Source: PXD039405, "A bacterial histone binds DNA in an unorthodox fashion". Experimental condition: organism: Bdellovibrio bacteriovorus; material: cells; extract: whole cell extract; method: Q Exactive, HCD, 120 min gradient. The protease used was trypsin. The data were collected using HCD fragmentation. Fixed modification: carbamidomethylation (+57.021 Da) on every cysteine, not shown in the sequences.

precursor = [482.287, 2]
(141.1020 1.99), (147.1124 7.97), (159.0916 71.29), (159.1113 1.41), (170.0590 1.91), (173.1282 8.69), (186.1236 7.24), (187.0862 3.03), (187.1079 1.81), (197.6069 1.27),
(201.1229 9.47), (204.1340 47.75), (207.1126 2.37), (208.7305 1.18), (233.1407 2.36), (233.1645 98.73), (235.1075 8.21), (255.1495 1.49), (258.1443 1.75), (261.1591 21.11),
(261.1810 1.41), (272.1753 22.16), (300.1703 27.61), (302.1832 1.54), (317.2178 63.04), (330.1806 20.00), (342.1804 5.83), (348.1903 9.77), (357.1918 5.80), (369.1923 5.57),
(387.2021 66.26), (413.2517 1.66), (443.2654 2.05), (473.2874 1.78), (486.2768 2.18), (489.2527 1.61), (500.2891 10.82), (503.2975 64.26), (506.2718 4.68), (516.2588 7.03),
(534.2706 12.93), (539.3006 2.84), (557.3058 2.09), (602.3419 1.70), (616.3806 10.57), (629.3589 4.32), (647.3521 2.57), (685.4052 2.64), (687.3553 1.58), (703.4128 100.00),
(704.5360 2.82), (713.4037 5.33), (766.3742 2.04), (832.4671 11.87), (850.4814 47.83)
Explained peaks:
y1 +K	147.1124
y2 +G	204.1340
y3 +L	317.2178
y4 +W	503.2975
y5 +I	616.3806
y6 +S	703.4128
y7 +F	850.4814
b2 +IF	261.1591
b3 +S	348.1903
b5 +IW	647.3521
y2-H2O	186.1236
y2-NH3	187.1079
y6-H2O	685.4052
y7-H2O	832.4671
b3-H2O	330.1806
b4-H2O	443.2654
a2	233.1645
int SI-CO	173.1282
int SI	201.1229
int FS-CO	207.1126
int FS	235.1075
int IW-CO	272.1753
int IW	300.1703
int WLG	357.1918
int SIW-H2O	369.1923
int SIW	387.2021
int IWL	413.2517
int SIWL	500.2891
int FSIW	534.2706
imm W	159.0916
Best hit: IFSIWLGK - 0.99
Chemical formula: C49H74N10O10; Intensity explained: 92%; Backbone bonds with an ion: 7 of 7; Neutral mass: 962.559 Da; Residues the ladder does not order: none